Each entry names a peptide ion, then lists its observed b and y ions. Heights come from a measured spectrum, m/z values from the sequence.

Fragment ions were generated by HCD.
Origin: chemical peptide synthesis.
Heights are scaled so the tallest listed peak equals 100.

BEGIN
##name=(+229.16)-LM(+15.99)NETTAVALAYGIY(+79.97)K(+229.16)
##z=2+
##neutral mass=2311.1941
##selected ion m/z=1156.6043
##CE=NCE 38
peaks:
(343.254, 83.01) b1; (376.276, 99.02) y1; (490.290, 14.00) b2; (604.333, 6.00) b3; (619.305, 77.98) y2; (732.389, 23.00) y3; (733.375, 23.00) b4; (789.411, 100.00) y4; (790.420, 41.99) y12^2+; (834.423, 8.00) b5
(935.471, 13.00) b6; (952.474, 68.99) y5; (1006.508, 28.00) b7; (1023.511, 52.00) y6; (1105.576, 18.99) b8; (1136.595, 27.00) y7; (1176.613, 18.01) b9; (1207.633, 39.99) y8; (1306.701, 8.00) y9; (1360.734, 6.00) b11
(1377.738, 10.00) y10; (1478.786, 9.00) y11; (1580.819, 6.00) b13
END

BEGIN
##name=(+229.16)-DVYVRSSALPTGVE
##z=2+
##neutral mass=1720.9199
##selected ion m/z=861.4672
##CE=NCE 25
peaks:
(148.060, 3.00) y1; (247.129, 3.00) y2; (345.197, 13.00) b1; (444.266, 6.00) b2; (502.251, 58.01) y5; (554.303, 2.00) b8^2+; (607.329, 4.00) b3; (610.845, 21.00) b9^2+; (615.335, 7.00) y6; (659.372, 8.00) b10^2+
(706.397, 5.00) b4; (709.896, 18.99) b11^2+; (738.406, 23.00) b12^2+; (787.941, 100.00) b13^2+; (1107.600, 4.00) b8; (1115.605, 2.00) y11; (1220.684, 26.00) b9; (1278.669, 4.00) y12; (1377.737, 4.00) y13; (1475.806, 2.00) b12
END

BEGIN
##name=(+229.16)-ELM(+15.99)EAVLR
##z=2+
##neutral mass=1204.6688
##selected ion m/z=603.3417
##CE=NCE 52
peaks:
(175.119, 100.00) y1; (288.203, 12.00) y2; (359.213, 72.02) b1; (387.271, 6.00) y3; (458.309, 25.00) y4; (472.297, 39.99) b2; (587.351, 8.00) y5; (619.332, 4.00) b3; (748.375, 4.00) b4
END

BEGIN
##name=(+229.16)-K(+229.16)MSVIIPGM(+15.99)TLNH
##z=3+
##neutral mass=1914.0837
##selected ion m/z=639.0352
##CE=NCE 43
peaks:
(156.077, 100.00) y1; (270.120, 18.01) y2; (294.218, 7.00) b1^2+; (359.738, 8.00) b2^2+; (383.204, 3.00) y3; (403.254, 56.98) b3^2+; (452.788, 85.01) b4^2+; (484.251, 2.00) y4; (509.330, 97.02) b5^2+; (565.872, 39.99) b6^2+
(587.428, 10.00) b1; (642.909, 8.00) b8^2+; (718.469, 5.00) b2; (805.501, 13.00) b3; (904.569, 21.00) b4; (1017.653, 18.99) b5; (1130.737, 9.00) b6
END

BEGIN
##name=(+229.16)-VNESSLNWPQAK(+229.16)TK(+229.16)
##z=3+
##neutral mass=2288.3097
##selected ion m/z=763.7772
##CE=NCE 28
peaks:
(329.239, 25.00) b1; (376.276, 12.50) y1; (565.869, 100.00) y6^2+; (658.908, 25.00) y7^2+; (715.930, 12.50) y8^2+; (746.388, 12.50) b5; (859.504, 25.00) y11^2+; (973.515, 37.50) b7; (981.046, 12.50) y13^2+; (1130.730, 25.00) y6
END

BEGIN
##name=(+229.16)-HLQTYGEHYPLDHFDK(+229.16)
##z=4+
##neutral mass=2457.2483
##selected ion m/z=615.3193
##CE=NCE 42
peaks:
(240.660, 3.00) b2^2+; (304.690, 16.00) b3^2+; (355.213, 5.00) b4^2+; (367.229, 71.00) b1; (376.276, 100.00) y1; (388.219, 17.00) y4^2+; (445.732, 4.00) y5^2+; (465.256, 6.00) b6^2+; (480.313, 36.01) b2; (491.303, 50.98) y2
(502.274, 8.00) y6^2+; (529.777, 5.00) b7^2+; (550.801, 12.00) y7^2+; (598.307, 18.99) b8^2+; (608.372, 18.01) b3; (632.332, 11.00) y8^2+; (638.371, 41.99) y3; (679.838, 5.00) b9^2+; (709.419, 10.00) b4; (775.430, 18.01) y4
(890.457, 7.00) y5; (929.504, 6.00) b6; (1058.547, 16.00) b7; (1100.594, 10.00) y7; (1195.606, 4.00) b8
END

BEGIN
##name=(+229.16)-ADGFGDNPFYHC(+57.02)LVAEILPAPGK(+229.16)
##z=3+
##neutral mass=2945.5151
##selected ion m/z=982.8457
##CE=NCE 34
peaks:
(376.276, 20.00) y1; (416.234, 11.00) b2; (530.350, 60.99) y3; (601.387, 11.00) y4; (698.440, 100.00) y5; (725.833, 11.00) b11^2+; (792.373, 26.00) b6; (805.848, 46.00) b12^2+; (811.524, 31.01) y6; (862.390, 27.00) b13^2+
(906.415, 16.00) b7; (911.925, 34.01) b14^2+; (924.608, 7.00) y7; (947.443, 17.00) b15^2+; (1011.964, 39.99) b16^2+; (1068.507, 14.00) b17^2+; (1124.688, 11.00) y9; (1125.049, 12.00) b18^2+; (1150.537, 13.00) b9; (1313.600, 8.00) b10
END

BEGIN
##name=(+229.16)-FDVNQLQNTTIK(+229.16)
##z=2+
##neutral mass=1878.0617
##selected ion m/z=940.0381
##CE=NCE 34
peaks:
(376.276, 93.99) y1; (377.239, 24.00) b1; (489.360, 29.00) y2; (492.266, 100.00) b2; (590.407, 28.00) y3; (591.334, 27.00) b3; (691.455, 20.00) y4; (705.377, 29.00) b4; (805.498, 32.01) y5; (833.435, 46.00) b5
(933.557, 35.01) y6; (946.520, 36.01) b6; (1046.641, 23.00) y7; (1074.578, 18.99) b7; (1174.699, 8.00) y8; (1188.621, 11.00) b8; (1288.742, 16.00) y9; (1387.811, 13.00) y10; (1390.716, 6.00) b10; (1502.838, 6.00) y11
(1503.800, 9.00) b11
END